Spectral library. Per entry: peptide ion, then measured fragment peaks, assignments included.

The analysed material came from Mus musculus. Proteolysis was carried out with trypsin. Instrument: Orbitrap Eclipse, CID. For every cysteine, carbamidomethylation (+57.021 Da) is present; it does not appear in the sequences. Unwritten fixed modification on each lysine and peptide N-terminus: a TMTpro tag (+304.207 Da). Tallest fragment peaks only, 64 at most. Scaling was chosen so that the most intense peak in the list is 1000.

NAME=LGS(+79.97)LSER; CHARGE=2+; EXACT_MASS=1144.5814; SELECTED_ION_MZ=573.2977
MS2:
175.118:175 = y1
181.580:68
230.169:39
233.180:24
269.124:35
287.135:33 = y2-17
304.161:56 = y2
305.214:27 = intact tag
315.218:55
356.155:29
363.727:44
373.182:21 = y3-18
374.166:49 = y3-17
390.303:55 = a1
391.193:103 = y3
418.298:268 = b1
428.248:29
475.319:67 = b2
497.785:27
500.299:72
503.298:40
504.277:324 = y4
506.298:33
506.791:34
509.304:642
515.303:1000
533.314:271
544.341:298 = b3-98
555.285:20
564.292:538 = p-18(2+)
629.430:34
630.320:267 = y6-98
642.316:20 = b3
657.425:312 = b4-98
726.447:64
728.294:22 = y6
743.403:56
744.456:210 = b5-98
815.437:65
818.447:118
824.422:32 = b5-18
845.503:60
855.488:77
869.451:37
872.472:19
873.498:768 = b6-98
874.483:30
875.470:25
886.474:884
889.484:370
891.492:497
892.494:792
914.469:23
915.473:35
916.475:37
918.477:21
919.487:29
921.493:35
953.461:32 = b6-18
971.474:82 = b6
984.452:38
988.466:24
989.470:24
990.471:41
$$$$
Chance of being right: 0.99